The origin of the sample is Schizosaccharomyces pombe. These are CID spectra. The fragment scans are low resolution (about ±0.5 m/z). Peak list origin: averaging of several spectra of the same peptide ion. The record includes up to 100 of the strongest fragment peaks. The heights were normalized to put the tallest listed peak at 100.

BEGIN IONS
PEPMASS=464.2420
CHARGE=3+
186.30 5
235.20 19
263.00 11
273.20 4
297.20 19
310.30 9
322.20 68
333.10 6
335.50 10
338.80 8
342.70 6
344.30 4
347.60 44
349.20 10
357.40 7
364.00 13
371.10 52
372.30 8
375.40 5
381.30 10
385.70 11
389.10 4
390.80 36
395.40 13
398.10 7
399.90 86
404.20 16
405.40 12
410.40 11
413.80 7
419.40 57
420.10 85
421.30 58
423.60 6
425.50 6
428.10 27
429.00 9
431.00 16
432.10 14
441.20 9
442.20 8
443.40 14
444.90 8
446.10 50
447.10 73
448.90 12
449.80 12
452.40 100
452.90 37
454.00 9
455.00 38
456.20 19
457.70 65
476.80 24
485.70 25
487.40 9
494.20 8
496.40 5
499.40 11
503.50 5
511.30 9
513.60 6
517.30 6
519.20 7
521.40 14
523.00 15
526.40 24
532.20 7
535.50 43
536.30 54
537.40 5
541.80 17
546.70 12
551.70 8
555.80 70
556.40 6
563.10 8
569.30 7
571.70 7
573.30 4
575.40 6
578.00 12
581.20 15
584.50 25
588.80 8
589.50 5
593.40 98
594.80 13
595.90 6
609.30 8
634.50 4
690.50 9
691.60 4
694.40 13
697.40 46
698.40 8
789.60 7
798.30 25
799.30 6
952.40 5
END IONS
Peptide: DFHIALTGDVFR
Certainty: near certain
Lower-ranked matches: none found
Modifications: none
Calculated monoisotopic mass: 1389.7041 Da
Intensity explained: 39%
Bond coverage: 7 of 11
Protein: Probable cation-transporting ATPase C1672.11c (SPCC1672.11c, O74431)
Protein positions: 956-967
Organism: Schizosaccharomyces pombe
Stretches of unproven order: D1-H3, I4-L6
Ions assigned: 593.40 = y5, 399.90 = b7++, 322.20 = y2, 421.30 = y3, 419.40 = b8-H2O++, 536.30 = y4, 697.40 = b6, 347.60 = y6++, 535.50 = b10++, 390.80 = b7-H2O++, 485.70 = b9++, 526.40 = b10-H2O++, 476.80 = b9-H2O++, 297.20 = y5++, 235.20 = a2, 404.20 = y7++ or y3-NH3, 694.40 = y6, 349.20 = b6++, 698.40 = b6 13C, 609.30 = b11++, 575.40 = y5-H2O, 537.40 = y4 13C, 496.40 = y9++